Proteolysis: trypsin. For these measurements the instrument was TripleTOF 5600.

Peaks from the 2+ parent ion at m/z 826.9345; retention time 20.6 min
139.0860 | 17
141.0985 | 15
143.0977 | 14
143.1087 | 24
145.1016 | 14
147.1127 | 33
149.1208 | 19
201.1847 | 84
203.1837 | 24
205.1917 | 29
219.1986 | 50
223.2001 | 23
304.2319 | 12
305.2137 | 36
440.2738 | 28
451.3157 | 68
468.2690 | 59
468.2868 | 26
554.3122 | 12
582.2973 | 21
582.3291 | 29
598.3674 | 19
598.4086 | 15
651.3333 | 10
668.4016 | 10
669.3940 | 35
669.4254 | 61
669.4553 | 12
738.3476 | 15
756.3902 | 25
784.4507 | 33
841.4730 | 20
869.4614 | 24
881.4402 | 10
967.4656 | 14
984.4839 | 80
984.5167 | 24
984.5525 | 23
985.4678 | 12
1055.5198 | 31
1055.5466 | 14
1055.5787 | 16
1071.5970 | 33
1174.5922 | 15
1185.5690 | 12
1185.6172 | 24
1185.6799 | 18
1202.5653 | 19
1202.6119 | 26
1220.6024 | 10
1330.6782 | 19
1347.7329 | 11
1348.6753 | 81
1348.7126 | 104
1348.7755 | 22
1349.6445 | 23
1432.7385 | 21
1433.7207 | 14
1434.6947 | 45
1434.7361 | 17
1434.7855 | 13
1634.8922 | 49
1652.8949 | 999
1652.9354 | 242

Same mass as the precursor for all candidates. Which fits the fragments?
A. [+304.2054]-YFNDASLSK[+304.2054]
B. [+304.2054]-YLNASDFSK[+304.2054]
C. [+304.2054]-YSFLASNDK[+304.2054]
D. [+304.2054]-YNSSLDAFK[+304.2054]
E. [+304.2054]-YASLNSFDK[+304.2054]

Best fit: D
Count of matched b and y ions: 3 for A, 3 for B, 3 for C, 12 for D and 3 for E.

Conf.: 99%
Peak identities: 305.2137 tag ion; 440.2738 a1; 451.3157 y1; 468.2690 b1; 582.3291 b2; 651.3333 b3-H2O; 669.4254 y3; 756.3902 b4; 784.4507 y4; 841.4730 a5; 869.4614 b5; 967.4656 b6-NH3; 984.4839 b6; 984.5525 y6; 1055.5198 b7; 1071.5970 y7; 1185.5690 b8-NH3; 1202.6119 b8; 1652.8949 parent